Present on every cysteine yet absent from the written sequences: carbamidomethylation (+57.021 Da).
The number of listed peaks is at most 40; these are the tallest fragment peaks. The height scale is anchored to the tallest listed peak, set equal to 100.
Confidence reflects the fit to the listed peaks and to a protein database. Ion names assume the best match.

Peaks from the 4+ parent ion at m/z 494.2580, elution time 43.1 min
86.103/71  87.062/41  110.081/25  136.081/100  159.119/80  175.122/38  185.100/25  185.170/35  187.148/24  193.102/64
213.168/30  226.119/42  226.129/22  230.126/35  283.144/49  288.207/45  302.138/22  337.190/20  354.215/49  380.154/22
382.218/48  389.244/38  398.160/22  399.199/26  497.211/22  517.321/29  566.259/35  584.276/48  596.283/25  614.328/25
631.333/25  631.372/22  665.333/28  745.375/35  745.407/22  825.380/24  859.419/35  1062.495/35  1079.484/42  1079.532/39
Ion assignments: y1 (175.122); y2 (288.207); y3 (389.244); y4 (517.321); y5 (631.372); y6 (745.407); y9 (1079.532); b3 (302.138); b4 (399.199); b6 (584.276); y5-NH3 (614.328); y9-NH3 (1062.495); b6-H2O (566.259); b7-H2O (665.333); a2 (159.119); internal PQG (283.144); internal PQGV (382.218)
Peptide call: SVDPQGVVIGYNNNQTLR
Conf.: high
Next best: none
Elemental formula: C84H136N26O29; Monoisotopic mass: 1972.9967 Da; Intensity explained: 43%; Bond coverage: 10 of 17; Observed mass: 1973.003 Da; Order not fixed by the main ion series: S1-D3, Q5-G6, V7-I9, G10-N12

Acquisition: Recorded for this sample: organism: Helicobacter pylori. The sample was digested using trypsin.